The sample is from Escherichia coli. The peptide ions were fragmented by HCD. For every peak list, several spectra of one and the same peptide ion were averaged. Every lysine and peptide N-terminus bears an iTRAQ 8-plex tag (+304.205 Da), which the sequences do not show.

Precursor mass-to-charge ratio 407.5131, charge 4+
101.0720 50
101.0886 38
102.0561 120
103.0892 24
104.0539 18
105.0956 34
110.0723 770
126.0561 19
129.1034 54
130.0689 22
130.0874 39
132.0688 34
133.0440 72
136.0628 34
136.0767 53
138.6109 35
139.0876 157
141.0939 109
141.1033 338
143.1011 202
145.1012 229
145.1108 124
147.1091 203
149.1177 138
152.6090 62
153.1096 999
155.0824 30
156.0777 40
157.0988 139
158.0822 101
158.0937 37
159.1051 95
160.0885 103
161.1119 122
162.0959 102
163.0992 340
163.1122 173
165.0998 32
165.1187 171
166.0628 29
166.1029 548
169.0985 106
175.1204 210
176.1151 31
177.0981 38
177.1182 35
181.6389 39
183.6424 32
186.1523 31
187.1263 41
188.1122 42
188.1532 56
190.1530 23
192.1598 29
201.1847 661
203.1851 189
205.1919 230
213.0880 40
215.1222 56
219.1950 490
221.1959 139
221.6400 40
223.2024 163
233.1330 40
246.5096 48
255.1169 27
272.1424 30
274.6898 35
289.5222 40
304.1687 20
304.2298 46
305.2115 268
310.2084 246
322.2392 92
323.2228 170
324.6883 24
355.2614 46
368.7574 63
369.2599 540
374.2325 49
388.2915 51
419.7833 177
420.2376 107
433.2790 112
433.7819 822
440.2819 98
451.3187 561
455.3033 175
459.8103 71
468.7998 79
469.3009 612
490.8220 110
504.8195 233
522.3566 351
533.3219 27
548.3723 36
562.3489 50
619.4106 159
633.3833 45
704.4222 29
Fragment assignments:
immonium E: 102.0561
tag ion: 305.2115
y3++: 310.2084
b1++: 369.2599
b2++: 433.7819
y1: 451.3187
b3++: 469.3009
b4++: 504.8195
y2: 522.3566
y3: 619.4106
Peptide: KEAAPAK - secure
Modifications: only the fixed ones
Chemical formula: C52[13C]21H127N18[15N]3O19
Calculated mass: 1626.0233 Da
Matched intensity: 27%
Bonds covered: 6 of 6
Protein match: Bifunctional aldehyde-alcohol dehydrogenase AdhE (adhE, P0A9Q7)
Location: 876-882
Taxon: Escherichia coli